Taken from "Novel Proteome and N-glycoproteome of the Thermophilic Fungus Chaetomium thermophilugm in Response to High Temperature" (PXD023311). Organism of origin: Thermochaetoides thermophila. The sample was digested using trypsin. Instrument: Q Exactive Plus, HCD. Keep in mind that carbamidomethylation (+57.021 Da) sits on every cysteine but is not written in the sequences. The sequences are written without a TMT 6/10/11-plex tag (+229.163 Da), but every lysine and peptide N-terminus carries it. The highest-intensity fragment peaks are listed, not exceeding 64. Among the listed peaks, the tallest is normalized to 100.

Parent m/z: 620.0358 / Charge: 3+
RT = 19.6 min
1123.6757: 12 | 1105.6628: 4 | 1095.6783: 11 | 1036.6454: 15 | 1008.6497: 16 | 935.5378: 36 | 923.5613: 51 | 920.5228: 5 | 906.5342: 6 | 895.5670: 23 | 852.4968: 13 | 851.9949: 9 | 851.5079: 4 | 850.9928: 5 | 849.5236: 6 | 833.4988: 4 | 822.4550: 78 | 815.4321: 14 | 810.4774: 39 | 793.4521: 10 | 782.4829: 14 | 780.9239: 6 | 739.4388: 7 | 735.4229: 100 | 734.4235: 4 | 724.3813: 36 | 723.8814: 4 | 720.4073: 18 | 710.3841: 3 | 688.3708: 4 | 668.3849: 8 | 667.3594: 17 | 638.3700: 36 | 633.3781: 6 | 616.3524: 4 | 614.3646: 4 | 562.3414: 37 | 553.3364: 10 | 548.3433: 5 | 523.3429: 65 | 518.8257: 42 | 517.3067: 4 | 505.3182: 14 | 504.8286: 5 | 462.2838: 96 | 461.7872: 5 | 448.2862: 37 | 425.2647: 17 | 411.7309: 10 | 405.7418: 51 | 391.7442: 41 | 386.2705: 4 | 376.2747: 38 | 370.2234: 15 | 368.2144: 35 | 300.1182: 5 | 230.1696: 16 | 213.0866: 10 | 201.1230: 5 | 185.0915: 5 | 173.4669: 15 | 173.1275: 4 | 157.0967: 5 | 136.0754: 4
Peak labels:
* 376.2747 = y1 +K
* 523.3429 = y2 +F
* 638.3700 = y3 +D
* 735.4229 = y4 +P
* 368.2144 = y4^2
* 822.4550 = y5 +S
* 411.7309 = y5^2
* 935.5378 = y6 +I
* 386.2705 = b1 +R
* 739.4388 = b5
* 370.2234 = b5^2
* 810.4774 = b6 +A
* 405.7418 = b6^2
* 923.5613 = b7 +I
* 462.2838 = b7^2
* 1036.6454 = b8 +I
* 518.8257 = b8^2
* 1123.6757 = b9 +S
* 562.3414 = b9^2
* 668.3849 = b11^2 +PD
* 793.4521 = b6-NH3
* 906.5342 = b7-NH3
* 1105.6628 = b9-H2O
* 553.3364 = b9-H2O^2
* 782.4829 = a6
* 895.5670 = a7
* 1008.6497 = a8
* 1095.6783 = a9
* 614.3646 = precursor-NH3^3
* 157.0967 = internal SP-CO
* 173.1275 = internal IS-CO
* 185.0915 = internal SP
* 201.1230 = internal IS
* 213.0866 = internal PD
* 300.1182 = internal SPD
* 230.1696 = whole tag
Hits:
#1 RPAANAIISPDFK | 99%
Modifications: only the fixed ones; Elemental formula: C79[13C]8H142N20[15N]2O22; Error: -1.2 ppm